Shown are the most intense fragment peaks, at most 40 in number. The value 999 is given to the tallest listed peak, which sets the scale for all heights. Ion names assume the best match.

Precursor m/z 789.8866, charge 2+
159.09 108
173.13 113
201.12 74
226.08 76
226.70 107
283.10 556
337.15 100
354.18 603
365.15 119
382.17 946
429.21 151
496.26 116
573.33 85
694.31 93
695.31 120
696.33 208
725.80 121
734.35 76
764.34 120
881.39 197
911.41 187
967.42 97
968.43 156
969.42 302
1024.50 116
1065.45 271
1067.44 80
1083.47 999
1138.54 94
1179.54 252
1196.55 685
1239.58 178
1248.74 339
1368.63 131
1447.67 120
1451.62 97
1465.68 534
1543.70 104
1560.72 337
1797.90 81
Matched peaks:
ion	m/z
y12	1465.68
y7	911.41
y10	1239.58
y11	1368.63
y6	764.34
y12-H2O	1447.67
y8	1024.50
y9	1138.54
Ranked matches:
  LPETNLFETEETR, near certain, 99%
Chemical formula: C68H107N17O26 | Calculated monoisotopic mass: 1577.7573 Da | Precursor mass error: +0.8 ppm | Explained intensity: 16% | Backbone bonds with an ion: 7 of 12 | Protein match: Lysine--tRNA ligase (KARS1, Q15046) | Location: 408-420 | Species: Homo sapiens | Measured neutral mass: 1577.759 Da | Stretches of unproven order: E8-R13

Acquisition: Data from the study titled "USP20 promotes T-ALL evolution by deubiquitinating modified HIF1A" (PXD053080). Organism(s): Homo sapiens. Conditions of this sample: material: cell lysate immunoprecipitate; genotype: USP20-Flag overexpression; treatment: anti-Flag (USP20-Flag) pull-down. Protein digestion was performed with trypsin. Note that the instrument was Orbitrap Exploris 480. Fragments with a clear isotope pattern were recalculated as singly charged ions.